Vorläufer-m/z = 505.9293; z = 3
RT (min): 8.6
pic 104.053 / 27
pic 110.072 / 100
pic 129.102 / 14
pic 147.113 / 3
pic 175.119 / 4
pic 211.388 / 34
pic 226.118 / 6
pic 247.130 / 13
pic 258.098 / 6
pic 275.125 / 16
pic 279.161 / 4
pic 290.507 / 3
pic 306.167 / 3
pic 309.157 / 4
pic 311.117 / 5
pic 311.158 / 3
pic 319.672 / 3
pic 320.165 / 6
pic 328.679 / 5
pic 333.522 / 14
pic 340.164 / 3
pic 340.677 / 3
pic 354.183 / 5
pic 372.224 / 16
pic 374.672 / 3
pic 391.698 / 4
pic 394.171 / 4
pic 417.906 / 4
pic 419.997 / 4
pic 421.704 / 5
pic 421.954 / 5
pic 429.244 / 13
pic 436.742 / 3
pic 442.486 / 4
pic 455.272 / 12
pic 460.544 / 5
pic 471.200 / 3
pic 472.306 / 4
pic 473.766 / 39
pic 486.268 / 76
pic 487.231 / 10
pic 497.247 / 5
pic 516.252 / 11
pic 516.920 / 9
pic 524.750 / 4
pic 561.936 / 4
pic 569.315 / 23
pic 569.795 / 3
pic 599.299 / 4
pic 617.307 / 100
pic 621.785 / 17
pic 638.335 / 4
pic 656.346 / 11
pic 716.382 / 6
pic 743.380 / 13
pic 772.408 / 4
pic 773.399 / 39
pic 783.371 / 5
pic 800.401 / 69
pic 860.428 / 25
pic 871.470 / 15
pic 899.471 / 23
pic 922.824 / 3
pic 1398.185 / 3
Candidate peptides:
1. VRAQNSSGVMGGPQK, 0.99
Modified residues: none
Elemental formula: C61H106N22O21S
Precursor mass error: +2.4 ppm
Explained intensity: 59%
Protein match: B-cell CLL/lymphoma 9-like protein (BCL9L, Q86UU0)
Protein's organism: Homo sapiens
Measured neutral mass: 1514.766 Da
Marked peaks:
| m/z | ion |
|---|---|
| 104.053 | immonium M |
| 129.102 | y1-H2O |
| 147.113 | y1 |
| 226.118 | internal PQ |
| 309.157 | y6++ |
| 319.672 | b6-H2O++ |
| 320.165 | b6-NH3++ |
| 328.679 | b6++ |
| 340.164 | internal GGPQ |
| 372.224 | y3 |
| 391.698 | b8-H2O++ |
| 429.244 | y4 |
| 455.272 | b4 |
| 486.268 | y5 |
| 569.315 | b5 |
| 617.307 | y6 |
| 638.335 | b6-H2O |
| 656.346 | b6 |
| 716.382 | y7 |
| 743.380 | b7 |
| 772.408 | a8 |
| 773.399 | y8 |
| 783.371 | b8-NH3 |
| 800.401 | b8 |
| 860.428 | y9 |
| 871.470 | a9 |
| 899.471 | b9 |

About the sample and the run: The sample was prepared from Homo sapiens. The proteins underwent trypsin digestion. The experiment used HCD for fragmentation.